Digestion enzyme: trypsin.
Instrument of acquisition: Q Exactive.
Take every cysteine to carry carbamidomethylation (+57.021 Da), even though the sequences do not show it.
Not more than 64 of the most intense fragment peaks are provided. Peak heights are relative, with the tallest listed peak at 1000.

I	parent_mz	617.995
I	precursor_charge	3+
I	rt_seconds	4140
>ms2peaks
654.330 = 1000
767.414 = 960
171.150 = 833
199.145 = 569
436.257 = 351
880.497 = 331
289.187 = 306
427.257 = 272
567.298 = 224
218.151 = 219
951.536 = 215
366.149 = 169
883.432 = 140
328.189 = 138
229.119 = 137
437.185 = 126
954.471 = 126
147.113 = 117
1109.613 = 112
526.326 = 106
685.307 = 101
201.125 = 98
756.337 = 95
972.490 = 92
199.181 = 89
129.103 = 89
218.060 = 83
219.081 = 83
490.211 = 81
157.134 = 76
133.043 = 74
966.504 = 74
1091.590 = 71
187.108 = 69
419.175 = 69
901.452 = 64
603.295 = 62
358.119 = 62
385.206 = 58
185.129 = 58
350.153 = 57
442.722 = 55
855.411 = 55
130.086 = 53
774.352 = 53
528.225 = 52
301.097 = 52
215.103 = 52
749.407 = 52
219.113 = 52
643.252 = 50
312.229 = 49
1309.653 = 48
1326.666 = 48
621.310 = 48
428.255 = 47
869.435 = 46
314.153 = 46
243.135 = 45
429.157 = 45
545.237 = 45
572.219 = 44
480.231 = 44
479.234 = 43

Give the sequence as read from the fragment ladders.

The precursor ion (m/z 617.995, charge 3+) has a neutral mass of 1850.963 Da.

y ladder from the C-terminus, baseline water + proton = 19.018:
y1 147.113: +128.095 = K
y2 218.151: +71.038 = A
y3 289.187: +71.036 = A
y4 436.257: +147.070 = F
y5 567.298: +131.041 = M
y6 654.330: +87.032 = S
y7 767.414: +113.084 = L/I
y8 880.497: +113.083 = L/I
y9 951.536: +71.039 = A
y11 1109.613: +158.077 = maybe A + S, or G + T; order not shown
y13 1326.666: +217.053 = maybe C(+57.02) + G; order not shown
Going from the last y ion to the whole peptide (MH+): 525.30 = a stretch of undetermined residues

b series read N-terminus first; origin at a proton (1.007):
b2 199.145: +198.138 = a gap consistent with V + V
b3 312.229: +113.084 = L/I
b4 427.257: +115.028 = D
b5 526.326: +99.069 = V
b(n) 901.452: +375.126 = a stretch of undetermined residues
b(n) 972.490: +71.038 = A

These steps get as far as <gap 198.138>LDV<gap 217.053><gap 158.077>ALLSMFAAK, leaving the gaps open. Each L may be isoleucine.

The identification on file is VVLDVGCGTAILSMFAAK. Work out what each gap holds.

198.138 Da is VV, whose residues add up to 198.137.
217.053 Da is GC(cam), whose residues add up to 217.052.
158.077 Da is GT, whose residues add up to 158.069.
The whole peptide comes to 1850.963 Da, against 1850.963 measured.

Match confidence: 0.99
Fragment matches: 147.113 = y1, 218.151 = y2, 289.187 = y3, 436.257 = y4, 567.298 = y5, 654.330 = y6, 767.414 = y7, 880.497 = y8, 951.536 = y9, 1109.613 = y11, 1326.666 = y13, 199.145 = b2, 312.229 = b3, 427.257 = b4, 526.326 = b5, 901.452 = b9, 972.490 = b10, 129.103 = y1-H2O, 130.086 = y1-NH3, 201.125 = y2-NH3, 749.407 = y7-H2O, 1091.590 = y11-H2O, 883.432 = b9-H2O, 954.471 = b10-H2O, 171.150 = a2, 157.134 = internal AI-CO, 185.129 = internal AI, 187.108 = internal DV-CO, 215.103 = internal DV, 218.060 = internal GC, 219.081 = internal SM, 219.113 = internal FA, 229.119 = internal LD, 328.189 = internal VLD, 350.153 = internal MFA, 366.149 = internal SMF, 437.185 = internal SMFA, 479.234 = internal LSMF, 133.043 = imm(C(cam))